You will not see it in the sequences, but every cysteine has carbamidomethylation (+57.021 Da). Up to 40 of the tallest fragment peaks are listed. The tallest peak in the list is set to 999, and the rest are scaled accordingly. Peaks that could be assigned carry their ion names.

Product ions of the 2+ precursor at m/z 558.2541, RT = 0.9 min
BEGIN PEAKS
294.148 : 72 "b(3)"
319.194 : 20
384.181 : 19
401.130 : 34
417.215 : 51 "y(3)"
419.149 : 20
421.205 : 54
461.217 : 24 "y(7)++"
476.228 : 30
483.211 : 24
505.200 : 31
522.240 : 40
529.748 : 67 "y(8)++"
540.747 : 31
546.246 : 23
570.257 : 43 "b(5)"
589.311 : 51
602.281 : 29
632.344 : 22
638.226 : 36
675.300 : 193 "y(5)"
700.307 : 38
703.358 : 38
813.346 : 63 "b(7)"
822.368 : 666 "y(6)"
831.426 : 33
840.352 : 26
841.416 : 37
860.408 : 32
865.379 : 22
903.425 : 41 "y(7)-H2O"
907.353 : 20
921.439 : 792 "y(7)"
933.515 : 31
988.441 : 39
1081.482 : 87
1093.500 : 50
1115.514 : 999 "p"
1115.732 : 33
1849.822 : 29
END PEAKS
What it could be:
- GHVFEENQR [0.90]
Modified residues: none
Chemical formula: C47H70N16O16
Theoretical neutral mass: 1114.5156 Da
Error: -19.6 ppm
Explained intensity: 75%
Cleavages seen: 7 of 8
Protein match: Elongation factor 2 (PDIGIT_LOCUS278, A0A9W4XJB9)
Organism: Periconia digitata
Observed mass: 1114.494 Da
Residues whose order the peaks leave open: Q8-R9

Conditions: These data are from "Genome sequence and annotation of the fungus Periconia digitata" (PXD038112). This one is from Periconia digitata. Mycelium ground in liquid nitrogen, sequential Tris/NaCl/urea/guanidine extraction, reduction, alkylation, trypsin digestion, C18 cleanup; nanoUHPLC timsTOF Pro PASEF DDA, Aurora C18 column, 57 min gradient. Sample conditions: strain: Y3 (CNCM I-4278); material: mycelium. Protease for the digest: trypsin. Instrument = timsTOF Pro.